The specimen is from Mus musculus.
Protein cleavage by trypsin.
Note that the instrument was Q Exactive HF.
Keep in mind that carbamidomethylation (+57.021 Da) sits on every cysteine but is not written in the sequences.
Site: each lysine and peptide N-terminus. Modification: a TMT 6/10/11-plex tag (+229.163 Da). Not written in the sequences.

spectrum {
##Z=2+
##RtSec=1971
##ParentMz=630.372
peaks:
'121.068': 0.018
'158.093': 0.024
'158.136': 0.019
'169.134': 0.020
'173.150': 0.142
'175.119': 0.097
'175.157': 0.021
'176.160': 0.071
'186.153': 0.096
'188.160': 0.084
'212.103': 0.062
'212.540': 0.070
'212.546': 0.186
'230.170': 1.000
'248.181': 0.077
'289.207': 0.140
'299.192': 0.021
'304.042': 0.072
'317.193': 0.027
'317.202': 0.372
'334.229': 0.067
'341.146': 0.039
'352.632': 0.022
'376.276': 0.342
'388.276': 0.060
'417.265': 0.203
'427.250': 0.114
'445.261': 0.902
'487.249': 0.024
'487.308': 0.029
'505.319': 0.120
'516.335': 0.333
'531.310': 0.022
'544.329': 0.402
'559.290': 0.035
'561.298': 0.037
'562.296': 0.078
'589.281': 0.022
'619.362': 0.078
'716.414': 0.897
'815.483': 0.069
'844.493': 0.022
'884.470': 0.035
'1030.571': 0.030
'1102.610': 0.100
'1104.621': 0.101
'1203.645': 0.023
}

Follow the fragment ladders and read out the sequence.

Neutral mass 1258.729 Da (precursor m/z 630.372, 2+).

The y ladder begins at 19.018 (water plus a proton) and is read from the C-terminus:
y1 376.276: +357.258 = K(+229.16)
y2 505.319: +129.043 = E
y3 619.362: +114.043 = N
y4 716.414: +97.052 = P
y5 815.483: +99.069 = V
The whole peptide (MH+) lies 444.25 above the last y ion, matching a mass that would fit N + T, or Q + S, after taking off the terminal +229.16

Here is the b series, read from the N-terminus and starting from a proton (1.007):
b1 317.202: +316.195 = S with the terminal +229.16
b2 445.261: +128.059 = Q
b3 544.329: +99.068 = V
b ion 884.470: +340.141 = an open gap
Taking water and the last b ion from MH+ leaves 357.26 = K(+229.16)

The matching sequence is SQVPNEK, which has a calculated mass of 1258.729 Da.

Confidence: confident, 99%
Interpreted peaks: PN internal (212.103); whole tag (230.170); a1 (289.207); b1 (317.202); PNE internal (341.146); y1 (376.276); a2 (417.265); b2-H2O (427.250); b2 (445.261); y2-H2O (487.308); y2 (505.319); a3 (516.335); b3 (544.329); y3 (619.362); y4 (716.414); y5 (815.483); b6 (884.470)